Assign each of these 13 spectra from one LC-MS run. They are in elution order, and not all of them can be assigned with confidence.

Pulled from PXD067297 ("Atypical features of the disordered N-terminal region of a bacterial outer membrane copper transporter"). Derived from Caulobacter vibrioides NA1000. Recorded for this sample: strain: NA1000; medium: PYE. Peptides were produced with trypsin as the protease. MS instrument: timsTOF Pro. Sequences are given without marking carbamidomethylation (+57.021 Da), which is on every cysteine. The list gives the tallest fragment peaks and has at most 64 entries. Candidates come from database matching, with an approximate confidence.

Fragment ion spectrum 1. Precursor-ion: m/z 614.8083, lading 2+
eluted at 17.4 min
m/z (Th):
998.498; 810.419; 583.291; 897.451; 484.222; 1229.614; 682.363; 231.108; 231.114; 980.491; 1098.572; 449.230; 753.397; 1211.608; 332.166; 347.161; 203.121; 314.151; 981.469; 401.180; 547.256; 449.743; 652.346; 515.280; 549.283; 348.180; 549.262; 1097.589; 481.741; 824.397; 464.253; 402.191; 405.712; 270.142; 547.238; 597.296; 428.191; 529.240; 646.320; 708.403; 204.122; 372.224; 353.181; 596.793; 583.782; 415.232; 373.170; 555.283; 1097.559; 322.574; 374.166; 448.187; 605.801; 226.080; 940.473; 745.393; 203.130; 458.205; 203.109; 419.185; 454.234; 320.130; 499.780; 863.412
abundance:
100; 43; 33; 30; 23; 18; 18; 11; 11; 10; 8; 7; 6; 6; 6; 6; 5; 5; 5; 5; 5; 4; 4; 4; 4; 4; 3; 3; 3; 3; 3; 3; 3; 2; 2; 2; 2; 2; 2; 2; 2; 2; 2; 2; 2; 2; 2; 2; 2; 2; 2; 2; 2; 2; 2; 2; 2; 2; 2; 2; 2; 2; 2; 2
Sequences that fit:
1. MVTSGAVVHGDR, very high, 99%
Monoisotopic mass: 1227.6030 Da | Explained intensity: 73%
Fragment assignments: a(2) at 203.121 | b(2) at 231.114 | b(3)-H2O at 314.151 | b(3) at 332.166 | y(3) at 347.161 | b(4)-H2O at 401.180 | y(8)++ at 405.712 | y(9)++ at 449.230 | b(5)-H2O at 458.205 | y(4) at 484.222 | b(6)-H2O at 529.240 | b(6) at 547.256 | y(11)++ at 549.283 | y(5) at 583.291 | p-H2O++ at 605.801 | b(7) at 646.320 | y(6) at 682.363 | b(8) at 745.393 | y(7) at 753.397 | y(8) at 810.419 | y(9) at 897.451 | y(10)-H2O at 980.491 | y(10)-NH3 at 981.469 | y(10) at 998.498 | y(11) at 1097.559

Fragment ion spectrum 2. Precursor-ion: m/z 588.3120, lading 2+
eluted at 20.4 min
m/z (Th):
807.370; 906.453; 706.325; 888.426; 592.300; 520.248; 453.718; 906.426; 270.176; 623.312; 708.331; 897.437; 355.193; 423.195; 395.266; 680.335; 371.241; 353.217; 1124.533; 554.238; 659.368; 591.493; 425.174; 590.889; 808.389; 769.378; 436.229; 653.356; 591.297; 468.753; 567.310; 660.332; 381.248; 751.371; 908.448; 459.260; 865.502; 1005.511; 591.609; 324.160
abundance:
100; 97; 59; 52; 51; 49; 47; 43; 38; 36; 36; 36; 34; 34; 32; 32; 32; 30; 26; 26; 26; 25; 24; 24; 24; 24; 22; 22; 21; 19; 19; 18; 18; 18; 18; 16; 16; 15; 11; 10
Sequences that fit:
1. VAVVTDAHVGAH, high, 85%
2. another sequence or form, very low, 15%
Monoisotopic mass: 1174.6095 Da | Explained intensity: 40%
Fragment assignments: b(3) at 270.176 | internal-DAHV at 423.195 | internal-TDAH at 425.174 | y(9)++ at 453.718 | b(6)-H2O at 567.310 | y(6) at 591.297 | y(7) at 706.325 | y(8) at 807.370 | y(9)-H2O at 888.426 | y(9) at 906.453 | y(10) at 1005.511

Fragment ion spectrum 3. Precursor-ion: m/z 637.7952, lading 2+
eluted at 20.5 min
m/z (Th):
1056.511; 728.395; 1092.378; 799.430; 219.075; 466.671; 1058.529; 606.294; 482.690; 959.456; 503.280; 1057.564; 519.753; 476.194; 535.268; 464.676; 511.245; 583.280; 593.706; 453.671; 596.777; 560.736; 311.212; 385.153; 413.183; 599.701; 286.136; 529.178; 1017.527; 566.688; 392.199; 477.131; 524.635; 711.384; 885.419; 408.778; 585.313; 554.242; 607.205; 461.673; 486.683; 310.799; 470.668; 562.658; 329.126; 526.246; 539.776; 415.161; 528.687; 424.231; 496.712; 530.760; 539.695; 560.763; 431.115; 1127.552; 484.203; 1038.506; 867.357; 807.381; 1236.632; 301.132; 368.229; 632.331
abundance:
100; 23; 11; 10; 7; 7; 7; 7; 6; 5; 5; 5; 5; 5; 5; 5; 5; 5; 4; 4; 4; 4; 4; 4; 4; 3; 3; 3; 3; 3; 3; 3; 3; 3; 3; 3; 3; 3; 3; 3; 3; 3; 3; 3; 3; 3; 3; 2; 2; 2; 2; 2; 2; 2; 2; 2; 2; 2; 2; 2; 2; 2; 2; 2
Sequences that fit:
1. M(+15.99)APCAPGAIGDAK, very high, 99%
Monoisotopic mass: 1273.5795 Da | Explained intensity: 45%
Fragment assignments: internal-APC at 329.126 | y(5) at 503.280 | y(11)-H2O++ at 519.753 | internal-PCAPGA at 554.242 | y(8) at 728.395 | y(9) at 799.430 | y(10) at 959.456 | y(11)-H2O at 1038.506 | y(11) at 1056.511 | y(12) at 1127.552

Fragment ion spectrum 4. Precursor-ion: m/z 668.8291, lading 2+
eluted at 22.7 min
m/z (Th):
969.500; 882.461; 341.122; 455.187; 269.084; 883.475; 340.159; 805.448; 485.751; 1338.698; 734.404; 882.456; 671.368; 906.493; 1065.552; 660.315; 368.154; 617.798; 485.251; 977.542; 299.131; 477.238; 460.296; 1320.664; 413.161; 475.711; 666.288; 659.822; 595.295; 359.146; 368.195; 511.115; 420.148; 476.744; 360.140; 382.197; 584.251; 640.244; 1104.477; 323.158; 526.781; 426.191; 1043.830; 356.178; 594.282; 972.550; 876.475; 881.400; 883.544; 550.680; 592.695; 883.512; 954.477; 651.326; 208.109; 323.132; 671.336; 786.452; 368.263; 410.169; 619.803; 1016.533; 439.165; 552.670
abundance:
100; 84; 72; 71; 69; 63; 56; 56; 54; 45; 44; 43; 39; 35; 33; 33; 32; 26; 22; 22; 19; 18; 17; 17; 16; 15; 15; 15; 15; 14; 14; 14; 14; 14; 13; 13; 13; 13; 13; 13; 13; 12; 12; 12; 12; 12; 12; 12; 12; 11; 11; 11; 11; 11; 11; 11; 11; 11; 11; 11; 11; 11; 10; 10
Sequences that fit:
1. N(-17.03)NGVSPNPDAVAAK, very low, 20%
2. NN(-17.03)GVSPNPDAVAAK, very low, 20%
3. another sequence or form, low, 60%
Fragment assignments (best match): b(3) at 269.084 | internal-SPN at 299.131 | a(4) at 340.159 | b(4) at 368.154 | b(5) at 455.187 | y(10)-NH3++ at 476.744 | y(10)++ at 485.251 | internal-PNPDAV at 594.282 | p-H2O++ at 659.822 | p-NH3++ at 660.315 | b(7) at 666.288 | y(7) at 671.368 | y(9) at 882.461 | y(10) at 969.500

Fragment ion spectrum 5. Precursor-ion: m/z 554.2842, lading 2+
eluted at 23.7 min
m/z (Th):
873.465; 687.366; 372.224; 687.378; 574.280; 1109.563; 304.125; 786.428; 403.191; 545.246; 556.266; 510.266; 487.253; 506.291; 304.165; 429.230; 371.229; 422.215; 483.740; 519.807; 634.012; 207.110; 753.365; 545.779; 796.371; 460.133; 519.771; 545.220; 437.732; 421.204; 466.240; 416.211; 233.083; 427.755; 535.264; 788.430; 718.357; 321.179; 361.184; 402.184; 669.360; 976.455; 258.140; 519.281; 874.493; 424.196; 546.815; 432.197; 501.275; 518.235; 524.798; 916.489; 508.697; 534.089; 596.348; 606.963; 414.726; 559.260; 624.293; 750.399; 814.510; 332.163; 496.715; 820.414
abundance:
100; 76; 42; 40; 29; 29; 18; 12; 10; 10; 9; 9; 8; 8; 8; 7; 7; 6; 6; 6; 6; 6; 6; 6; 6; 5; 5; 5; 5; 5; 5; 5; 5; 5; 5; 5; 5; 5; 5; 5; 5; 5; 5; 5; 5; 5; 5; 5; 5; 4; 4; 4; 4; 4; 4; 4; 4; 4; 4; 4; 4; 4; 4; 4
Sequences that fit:
1. AYSVLSDPQK, very high, 99%
Monoisotopic mass: 1106.5608 Da | Explained intensity: 51%
Fragment assignments: a(2) at 207.110 | y(2)-NH3 at 258.140 | b(3)-H2O at 304.125 | y(3) at 372.224 | b(4)-H2O at 403.191 | b(4) at 421.204 | y(4) at 487.253 | p-NH3++ at 545.779 | y(5)-H2O at 556.266 | y(5) at 574.280 | y(6)-H2O at 669.360 | y(6) at 687.366 | y(7) at 786.428 | y(8) at 873.465

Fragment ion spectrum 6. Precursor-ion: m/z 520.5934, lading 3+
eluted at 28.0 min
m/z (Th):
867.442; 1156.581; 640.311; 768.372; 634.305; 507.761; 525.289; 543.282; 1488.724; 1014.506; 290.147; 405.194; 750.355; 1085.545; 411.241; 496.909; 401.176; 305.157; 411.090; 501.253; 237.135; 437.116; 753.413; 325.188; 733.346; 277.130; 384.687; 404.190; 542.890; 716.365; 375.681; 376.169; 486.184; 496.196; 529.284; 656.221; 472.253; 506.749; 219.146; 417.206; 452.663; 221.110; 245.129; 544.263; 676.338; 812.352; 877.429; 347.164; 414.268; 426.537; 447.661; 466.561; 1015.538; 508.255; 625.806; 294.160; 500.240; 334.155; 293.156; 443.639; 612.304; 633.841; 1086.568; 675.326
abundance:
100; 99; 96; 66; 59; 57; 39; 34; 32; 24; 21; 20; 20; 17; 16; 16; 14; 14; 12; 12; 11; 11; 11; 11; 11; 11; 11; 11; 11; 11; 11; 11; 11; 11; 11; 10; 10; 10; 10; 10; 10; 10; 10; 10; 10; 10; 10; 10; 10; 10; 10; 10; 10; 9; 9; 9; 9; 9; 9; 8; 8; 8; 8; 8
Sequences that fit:
1. AGFQAAFVQDNHVR, very high, 99%
Monoisotopic mass: 1558.7641 Da | Explained intensity: 63%
Fragment assignments: internal-HV at 237.135 | internal-AAF at 290.147 | y(6)-H2O++ at 375.681 | y(6)++ at 384.687 | b(4) at 404.190 | y(3) at 411.241 | y(8)++ at 507.761 | y(4)-NH3 at 508.255 | y(4) at 525.289 | y(9)++ at 543.282 | y(11)-NH3++ at 634.305 | y(5) at 640.311 | b(7)-H2O at 675.326 | y(12)++ at 716.365 | y(6)-H2O at 750.355 | y(6) at 768.372 | y(7) at 867.442 | y(8) at 1014.506 | y(9) at 1085.545 | y(10) at 1156.581 | y(13) at 1488.724

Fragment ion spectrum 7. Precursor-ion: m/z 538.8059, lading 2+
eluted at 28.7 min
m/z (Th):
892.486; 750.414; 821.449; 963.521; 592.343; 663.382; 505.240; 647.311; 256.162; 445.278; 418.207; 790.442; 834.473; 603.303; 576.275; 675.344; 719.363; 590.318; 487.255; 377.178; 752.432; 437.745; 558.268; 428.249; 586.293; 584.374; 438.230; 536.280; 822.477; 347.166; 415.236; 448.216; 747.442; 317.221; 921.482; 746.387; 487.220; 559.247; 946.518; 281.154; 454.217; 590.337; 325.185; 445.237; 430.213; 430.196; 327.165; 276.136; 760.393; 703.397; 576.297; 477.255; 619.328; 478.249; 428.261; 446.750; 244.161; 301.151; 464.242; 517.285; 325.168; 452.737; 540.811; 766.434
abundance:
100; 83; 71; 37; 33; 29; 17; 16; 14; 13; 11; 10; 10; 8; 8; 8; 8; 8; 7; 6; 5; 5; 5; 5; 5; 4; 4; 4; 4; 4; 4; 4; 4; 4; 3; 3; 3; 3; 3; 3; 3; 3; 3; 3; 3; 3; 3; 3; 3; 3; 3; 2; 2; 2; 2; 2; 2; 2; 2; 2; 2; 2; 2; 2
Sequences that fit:
1. LAAASAFQAVK, very high, 99%
Monoisotopic mass: 1075.6026 Da | Explained intensity: 67%
Fragment assignments: b(3) at 256.162 | internal-AAAS at 301.151 | y(3) at 317.221 | internal-ASAF at 377.178 | internal-AFQA at 418.207 | y(4)-NH3 at 428.249 | y(9)-H2O++ at 437.745 | y(9)-NH3++ at 438.230 | y(4) at 445.278 | y(9)++ at 446.750 | y(5) at 592.343 | y(6) at 663.382 | y(7) at 750.414 | b(8) at 760.393 | y(8) at 821.449 | y(9) at 892.486 | y(10) at 963.521

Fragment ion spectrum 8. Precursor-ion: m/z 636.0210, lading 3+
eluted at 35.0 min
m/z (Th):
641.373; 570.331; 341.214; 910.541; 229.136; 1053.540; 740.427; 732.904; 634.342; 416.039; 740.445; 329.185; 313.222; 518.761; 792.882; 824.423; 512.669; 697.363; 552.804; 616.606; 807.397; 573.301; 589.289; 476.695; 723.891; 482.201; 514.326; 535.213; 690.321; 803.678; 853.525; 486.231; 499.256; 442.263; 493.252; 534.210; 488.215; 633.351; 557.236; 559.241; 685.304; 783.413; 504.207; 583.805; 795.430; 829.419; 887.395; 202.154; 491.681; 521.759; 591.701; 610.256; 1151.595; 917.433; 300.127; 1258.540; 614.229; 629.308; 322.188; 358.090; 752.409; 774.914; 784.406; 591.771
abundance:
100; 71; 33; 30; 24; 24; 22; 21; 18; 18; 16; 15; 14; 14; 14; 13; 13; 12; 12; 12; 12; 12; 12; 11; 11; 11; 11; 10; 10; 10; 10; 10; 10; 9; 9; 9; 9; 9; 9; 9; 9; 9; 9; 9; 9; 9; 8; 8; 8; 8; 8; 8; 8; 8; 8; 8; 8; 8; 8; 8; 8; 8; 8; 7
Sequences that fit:
1. GVAITPQGGNTGLVAGQIPR, high, 90%
Monoisotopic mass: 1905.0432 Da | Explained intensity: 40%
Fragment assignments: a(4) at 313.222 | b(4) at 341.214 | b(5) at 442.263 | y(5) at 570.331 | y(6) at 641.373 | y(15)-H2O++ at 723.891 | y(15)++ at 732.904 | y(7) at 740.445 | y(16)-NH3++ at 774.914 | y(16)++ at 783.413 | y(8) at 853.525 | y(9) at 910.541 | b(12) at 1053.540

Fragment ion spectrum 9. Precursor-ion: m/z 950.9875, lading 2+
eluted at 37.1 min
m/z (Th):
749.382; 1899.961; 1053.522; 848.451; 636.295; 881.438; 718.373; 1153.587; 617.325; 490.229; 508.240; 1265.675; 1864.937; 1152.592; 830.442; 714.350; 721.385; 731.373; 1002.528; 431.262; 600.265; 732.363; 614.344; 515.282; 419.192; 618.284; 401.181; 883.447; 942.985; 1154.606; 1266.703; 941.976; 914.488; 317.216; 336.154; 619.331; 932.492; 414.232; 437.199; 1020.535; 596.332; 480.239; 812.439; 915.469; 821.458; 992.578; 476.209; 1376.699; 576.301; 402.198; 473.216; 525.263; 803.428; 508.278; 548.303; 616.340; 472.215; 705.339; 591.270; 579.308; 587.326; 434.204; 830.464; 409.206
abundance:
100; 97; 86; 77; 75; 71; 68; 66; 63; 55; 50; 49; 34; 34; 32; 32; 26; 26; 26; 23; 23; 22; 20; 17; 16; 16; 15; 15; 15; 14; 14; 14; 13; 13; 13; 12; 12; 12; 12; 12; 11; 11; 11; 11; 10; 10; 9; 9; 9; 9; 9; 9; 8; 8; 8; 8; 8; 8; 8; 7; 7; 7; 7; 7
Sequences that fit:
1. AYTTAQLVTAYTN(+0.98)ANLGK, high, 85%
2. AYTTAQLVTAYTNAN(+0.98)LGK, very low, 5%
Monoisotopic mass: 1899.9578 Da | Explained intensity: 64%
Fragment assignments (best match): y(3) at 317.216 | b(3) at 336.154 | internal-TTAQ at 402.198 | a(4) at 409.206 | y(4)-NH3 at 414.232 | b(4)-H2O at 419.192 | y(4) at 431.262 | b(4) at 437.199 | b(5)-H2O at 490.229 | b(5) at 508.240 | y(6) at 617.325 | b(6)-H2O at 618.284 | b(6) at 636.295 | y(7) at 718.373 | a(7) at 721.385 | b(7)-H2O at 731.373 | b(7)-NH3 at 732.363 | b(7) at 749.382 | b(8)-H2O at 830.442 | b(8) at 848.451 | y(8) at 881.438 | y(17)++ at 915.469 | p-H2O++ at 941.976 | b(10)-H2O at 1002.528 | b(10) at 1020.535 | y(10) at 1053.522 | y(11) at 1152.592 | y(12) at 1265.675 | y(13)-NH3 at 1376.699

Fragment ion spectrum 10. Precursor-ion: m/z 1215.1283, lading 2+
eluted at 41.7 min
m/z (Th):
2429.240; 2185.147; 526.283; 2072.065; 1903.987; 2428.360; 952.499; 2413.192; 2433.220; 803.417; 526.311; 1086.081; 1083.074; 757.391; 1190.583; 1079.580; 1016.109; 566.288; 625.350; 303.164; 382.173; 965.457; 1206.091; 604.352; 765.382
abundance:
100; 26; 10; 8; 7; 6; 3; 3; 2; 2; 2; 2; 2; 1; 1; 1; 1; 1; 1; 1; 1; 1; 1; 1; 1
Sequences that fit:
1. TGTPSPVAATEPVRDEPVVPAIPE, low, 60%
2. another sequence or form, low, 40%
Fragment assignments: y(5) at 526.283 | y(6) at 625.350 | y(14)-NH3++ at 765.382 | b(19)++ at 952.499 | b(13)-H2O at 1190.583 | b(19) at 1903.987 | b(21) at 2072.065 | b(22) at 2185.147 | p at 2429.240

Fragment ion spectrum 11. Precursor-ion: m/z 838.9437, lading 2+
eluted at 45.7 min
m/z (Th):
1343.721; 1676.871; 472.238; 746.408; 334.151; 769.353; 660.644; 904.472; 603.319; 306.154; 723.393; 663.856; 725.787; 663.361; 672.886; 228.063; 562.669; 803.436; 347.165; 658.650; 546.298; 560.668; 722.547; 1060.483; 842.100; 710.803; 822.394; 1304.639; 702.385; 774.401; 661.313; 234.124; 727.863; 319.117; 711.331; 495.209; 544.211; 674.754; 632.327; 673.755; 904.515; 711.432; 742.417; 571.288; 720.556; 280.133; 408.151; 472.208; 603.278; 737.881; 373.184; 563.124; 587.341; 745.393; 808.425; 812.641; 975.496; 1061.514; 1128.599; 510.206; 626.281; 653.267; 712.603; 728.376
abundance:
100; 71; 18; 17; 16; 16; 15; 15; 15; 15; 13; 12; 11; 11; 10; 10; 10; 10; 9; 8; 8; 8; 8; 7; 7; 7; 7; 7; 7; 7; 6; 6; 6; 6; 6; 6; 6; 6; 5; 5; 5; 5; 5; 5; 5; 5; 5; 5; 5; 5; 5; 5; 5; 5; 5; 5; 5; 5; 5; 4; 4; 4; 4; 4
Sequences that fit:
1. WFPTQLTTVGVNASR, high, 90%
Monoisotopic mass: 1675.8682 Da | Explained intensity: 43%
Fragment assignments: b(2) at 334.151 | y(5) at 546.298 | y(6) at 603.319 | y(13)-H2O++ at 663.361 | y(13)-NH3++ at 663.856 | y(7) at 702.385 | y(8) at 803.436 | y(9) at 904.472 | b(8) at 975.496 | y(11)-NH3 at 1128.599 | y(13) at 1343.721 | p at 1676.871

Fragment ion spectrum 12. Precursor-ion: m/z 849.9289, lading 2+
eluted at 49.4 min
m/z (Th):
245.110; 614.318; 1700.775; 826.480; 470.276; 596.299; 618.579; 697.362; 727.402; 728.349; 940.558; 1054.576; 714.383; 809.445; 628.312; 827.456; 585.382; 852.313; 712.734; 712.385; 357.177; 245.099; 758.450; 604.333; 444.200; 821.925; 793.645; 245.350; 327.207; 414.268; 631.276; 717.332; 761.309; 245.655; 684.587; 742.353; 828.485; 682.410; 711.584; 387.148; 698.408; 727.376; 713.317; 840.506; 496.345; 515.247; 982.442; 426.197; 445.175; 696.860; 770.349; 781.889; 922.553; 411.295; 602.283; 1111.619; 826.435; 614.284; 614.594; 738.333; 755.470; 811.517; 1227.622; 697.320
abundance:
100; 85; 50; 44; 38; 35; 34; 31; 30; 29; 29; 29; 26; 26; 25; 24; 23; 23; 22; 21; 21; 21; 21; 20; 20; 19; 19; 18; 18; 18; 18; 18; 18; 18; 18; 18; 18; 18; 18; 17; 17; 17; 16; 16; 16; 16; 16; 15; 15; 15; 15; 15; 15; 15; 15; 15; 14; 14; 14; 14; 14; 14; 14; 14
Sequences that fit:
1. ALGSADVLVLDGDVEPE, high, 85%
2. another sequence or form, very low, 15%
Monoisotopic mass: 1697.8360 Da | Explained intensity: 24%
Fragment assignments: y(2) at 245.110 | b(6) at 515.247 | b(7)-H2O at 596.299 | b(7) at 614.318 | b(8) at 727.402 | b(9) at 826.480 | b(11) at 1054.576 | b(12) at 1111.619

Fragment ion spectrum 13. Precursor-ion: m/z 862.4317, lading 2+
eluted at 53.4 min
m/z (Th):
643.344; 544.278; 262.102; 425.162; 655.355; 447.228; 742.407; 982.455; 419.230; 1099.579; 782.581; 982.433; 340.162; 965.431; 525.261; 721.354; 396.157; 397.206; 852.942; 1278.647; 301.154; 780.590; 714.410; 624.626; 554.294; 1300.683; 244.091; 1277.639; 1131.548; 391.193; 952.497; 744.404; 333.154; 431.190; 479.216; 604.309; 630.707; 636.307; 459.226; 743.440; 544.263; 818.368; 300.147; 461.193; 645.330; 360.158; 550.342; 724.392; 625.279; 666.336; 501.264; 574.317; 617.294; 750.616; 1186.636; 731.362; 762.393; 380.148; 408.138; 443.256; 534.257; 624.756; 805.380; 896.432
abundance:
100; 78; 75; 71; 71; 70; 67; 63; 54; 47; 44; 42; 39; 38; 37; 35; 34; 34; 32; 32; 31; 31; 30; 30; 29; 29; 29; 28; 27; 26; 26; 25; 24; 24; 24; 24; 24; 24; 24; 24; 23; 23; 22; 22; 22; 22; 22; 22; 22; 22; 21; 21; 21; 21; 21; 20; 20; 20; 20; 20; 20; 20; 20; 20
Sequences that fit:
1. ALDFPVVSGNVSLYNE, high, 90%
Monoisotopic mass: 1722.8465 Da | Explained intensity: 42%
Fragment assignments: y(2)-H2O at 244.091 | y(2) at 262.102 | internal-DFP at 360.158 | y(3)-NH3 at 408.138 | a(4) at 419.230 | y(3) at 425.162 | b(4) at 447.228 | internal-DFPV at 459.226 | b(5) at 544.278 | internal-PVVSGN at 554.294 | y(5) at 625.279 | b(6) at 643.344 | b(7)-H2O at 724.392 | b(7) at 742.407 | y(9)-NH3 at 965.431 | y(9) at 982.455 | b(11) at 1099.579 | y(12) at 1277.639 | y(12) M+1 at 1278.647